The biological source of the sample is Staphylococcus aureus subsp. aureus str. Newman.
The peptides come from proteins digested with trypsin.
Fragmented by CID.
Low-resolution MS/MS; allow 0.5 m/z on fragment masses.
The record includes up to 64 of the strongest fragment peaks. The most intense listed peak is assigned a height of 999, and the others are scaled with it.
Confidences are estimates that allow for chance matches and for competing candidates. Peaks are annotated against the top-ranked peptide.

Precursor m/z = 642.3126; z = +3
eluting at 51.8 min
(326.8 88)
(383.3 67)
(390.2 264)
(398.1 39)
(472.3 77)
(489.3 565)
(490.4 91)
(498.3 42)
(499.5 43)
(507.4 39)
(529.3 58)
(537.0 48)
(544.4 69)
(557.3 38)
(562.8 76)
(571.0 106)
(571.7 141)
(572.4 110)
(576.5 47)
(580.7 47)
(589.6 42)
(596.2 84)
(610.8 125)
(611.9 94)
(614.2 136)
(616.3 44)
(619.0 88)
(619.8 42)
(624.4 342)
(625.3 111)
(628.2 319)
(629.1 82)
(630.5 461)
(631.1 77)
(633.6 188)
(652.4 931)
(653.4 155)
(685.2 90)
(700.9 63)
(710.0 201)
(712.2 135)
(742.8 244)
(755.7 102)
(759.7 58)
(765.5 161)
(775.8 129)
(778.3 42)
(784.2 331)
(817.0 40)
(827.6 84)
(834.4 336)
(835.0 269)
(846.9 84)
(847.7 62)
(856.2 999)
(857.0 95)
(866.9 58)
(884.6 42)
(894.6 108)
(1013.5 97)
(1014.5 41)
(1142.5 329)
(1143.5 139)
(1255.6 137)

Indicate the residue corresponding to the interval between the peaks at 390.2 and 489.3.
The gap equals 99.1 and corresponds to valine (V), which has a residue mass of 99.1.

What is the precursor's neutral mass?
The calculation (m/z − 1.00728) × 3 returns 1923.916 Da.

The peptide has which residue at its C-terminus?
R, arginine.

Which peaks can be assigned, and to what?
- 390.2: y3 +NTR
- 489.3: y4 +V
- 652.4: y5 +Y
- 326.8: y5^2
- 765.5: y6 +I
- 383.3: y6^2
- 894.6: y7 +E
- 712.2: y12^2
- 755.7: y13^2 +S
- 784.2: y14^2 +G
- 834.4: y15^2 +T
- 580.7: b11^2
- 472.3: y4-NH3
- 398.1: b4-H2O
- 614.2: b6-H2O
- 685.2: b7-H2O
- 1013.5: b10-H2O
- 507.4: b10-H2O^2
- 1142.5: b11-H2O
- 571.7: b11-H2O^2
- 1255.6: b12-H2O
- 710.0: b13-H2O^2
- 490.4: y4+i
- 653.4: y5+i
- 1014.5: b10-H2O+i
- 1143.5: b11-H2O+i

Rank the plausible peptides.
EQTGSEAKAEEIYVNTR
Confidence: 99%

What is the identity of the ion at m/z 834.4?
Peak m/z 834.4 -> y15^2: the last 15 residues (TGSEAKAEEIYVNTR), charge 2+.

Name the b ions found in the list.
b11.

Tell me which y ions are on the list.
y3, y4, y5, y6, y7, y12, y13, y14 and y15.